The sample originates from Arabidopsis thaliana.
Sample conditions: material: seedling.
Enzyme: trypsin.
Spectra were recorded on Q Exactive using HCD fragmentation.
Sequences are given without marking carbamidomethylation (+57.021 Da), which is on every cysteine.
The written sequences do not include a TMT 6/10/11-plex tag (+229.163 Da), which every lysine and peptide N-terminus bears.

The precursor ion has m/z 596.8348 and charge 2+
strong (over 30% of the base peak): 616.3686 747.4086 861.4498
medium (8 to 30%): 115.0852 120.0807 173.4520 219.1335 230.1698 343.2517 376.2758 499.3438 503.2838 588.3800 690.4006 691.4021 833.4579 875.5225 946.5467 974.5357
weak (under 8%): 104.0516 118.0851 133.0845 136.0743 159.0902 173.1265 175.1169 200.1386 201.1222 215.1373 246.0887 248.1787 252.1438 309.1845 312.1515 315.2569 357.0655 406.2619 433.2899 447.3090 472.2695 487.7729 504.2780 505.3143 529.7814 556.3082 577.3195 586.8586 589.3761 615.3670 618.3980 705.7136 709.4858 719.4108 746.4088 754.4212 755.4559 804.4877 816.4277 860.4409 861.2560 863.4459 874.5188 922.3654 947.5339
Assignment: ICLMNITV
How sure: 0.99
Molecular formula: C49[13C]4H94N11[15N]O14S2 | Monoisotopic mass: 1191.6558 Da | Intensity explained: 54% | Backbone bonds with an ion: 7 of 7 | Order taken from the database: none
Fragment annotation: 104.05 = immonium M, 118.09 = y1+, 201.12 = y2-H2O+, 215.14 = int(IT), 219.13 = y2+, 230.17 = tag ion, 246.09 = int(MN), 315.26 = a1+, 343.25 = b1+, 503.28 = b2+, 616.37 = b3+, 719.41 = a4+, 747.41 = b4+, 833.46 = a5+, 861.45 = b5+, 974.54 = b6+